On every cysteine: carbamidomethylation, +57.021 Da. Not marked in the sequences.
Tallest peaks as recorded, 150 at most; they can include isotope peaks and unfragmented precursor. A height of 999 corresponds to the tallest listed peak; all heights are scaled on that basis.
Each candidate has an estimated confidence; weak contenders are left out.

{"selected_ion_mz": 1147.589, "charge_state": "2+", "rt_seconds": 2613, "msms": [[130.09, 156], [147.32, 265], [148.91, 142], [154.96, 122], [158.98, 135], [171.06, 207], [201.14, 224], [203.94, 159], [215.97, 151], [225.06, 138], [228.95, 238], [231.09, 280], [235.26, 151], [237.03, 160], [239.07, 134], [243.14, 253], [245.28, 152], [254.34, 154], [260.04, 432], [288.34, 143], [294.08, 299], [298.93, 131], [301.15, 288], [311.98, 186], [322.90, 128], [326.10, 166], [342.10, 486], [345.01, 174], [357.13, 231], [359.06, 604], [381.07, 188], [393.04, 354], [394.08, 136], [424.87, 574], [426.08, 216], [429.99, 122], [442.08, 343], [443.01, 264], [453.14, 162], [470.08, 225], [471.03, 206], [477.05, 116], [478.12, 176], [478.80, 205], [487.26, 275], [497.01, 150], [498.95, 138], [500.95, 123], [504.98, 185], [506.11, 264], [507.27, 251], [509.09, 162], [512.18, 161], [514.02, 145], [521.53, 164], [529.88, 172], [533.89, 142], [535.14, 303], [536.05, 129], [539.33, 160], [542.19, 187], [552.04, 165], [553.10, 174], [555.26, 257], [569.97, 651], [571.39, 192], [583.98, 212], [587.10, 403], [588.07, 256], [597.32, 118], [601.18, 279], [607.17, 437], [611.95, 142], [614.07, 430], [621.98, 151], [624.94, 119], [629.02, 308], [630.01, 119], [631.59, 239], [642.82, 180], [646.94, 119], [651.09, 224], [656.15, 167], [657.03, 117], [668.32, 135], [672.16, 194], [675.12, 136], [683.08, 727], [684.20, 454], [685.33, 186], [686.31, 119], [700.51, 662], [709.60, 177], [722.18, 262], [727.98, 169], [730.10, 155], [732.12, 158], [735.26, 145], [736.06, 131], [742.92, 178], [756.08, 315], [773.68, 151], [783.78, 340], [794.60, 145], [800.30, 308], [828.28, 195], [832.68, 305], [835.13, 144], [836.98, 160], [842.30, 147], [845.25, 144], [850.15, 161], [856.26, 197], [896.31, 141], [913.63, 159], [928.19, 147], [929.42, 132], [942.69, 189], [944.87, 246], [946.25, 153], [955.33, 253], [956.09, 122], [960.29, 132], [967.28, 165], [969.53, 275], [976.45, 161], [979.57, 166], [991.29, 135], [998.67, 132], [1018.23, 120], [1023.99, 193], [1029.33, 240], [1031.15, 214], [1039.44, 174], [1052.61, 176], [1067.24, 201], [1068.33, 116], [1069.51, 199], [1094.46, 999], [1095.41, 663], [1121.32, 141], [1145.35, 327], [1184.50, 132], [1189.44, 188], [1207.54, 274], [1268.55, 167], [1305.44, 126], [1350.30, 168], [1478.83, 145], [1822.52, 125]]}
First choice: VMQNNIVQCLGAMLDTIVFK
Reliability: confident
Formula: C100H168N26O29S3; Bonds covered: 11 of 19; Neutral mass: 2293.163 Da; Residues the ladder does not order: V1-M2, V7-C9, G11-L14, F19-K20
Labelled peaks: [(231.09, "b2"), (294.08, "y2"), (342.10, "b3-NH3"), (359.06, "b3"), (393.04, "y3"), (506.11, "y4"), (587.10, "b5"), (607.17, "y5"), (672.16, "a6"), (683.08, "b6-NH3"), (700.51, "b6"), (722.18, "y6"), (1069.51, "b9-H2O"), (1094.46, "y10"), (1095.41, "y10 M+1"), (1207.54, "y11")]

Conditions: The study's record names Drosophila melanogaster and Homo sapiens. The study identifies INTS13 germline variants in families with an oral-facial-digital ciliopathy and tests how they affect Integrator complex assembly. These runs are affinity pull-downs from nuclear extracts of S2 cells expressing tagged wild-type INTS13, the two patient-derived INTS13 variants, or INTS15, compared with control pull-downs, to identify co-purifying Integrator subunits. Experimental condition: strain: S2. Proteolysis was carried out with trypsin. Instrument for these spectra: Orbitrap Fusion. MS2 resolution: low (0.5 m/z tolerance).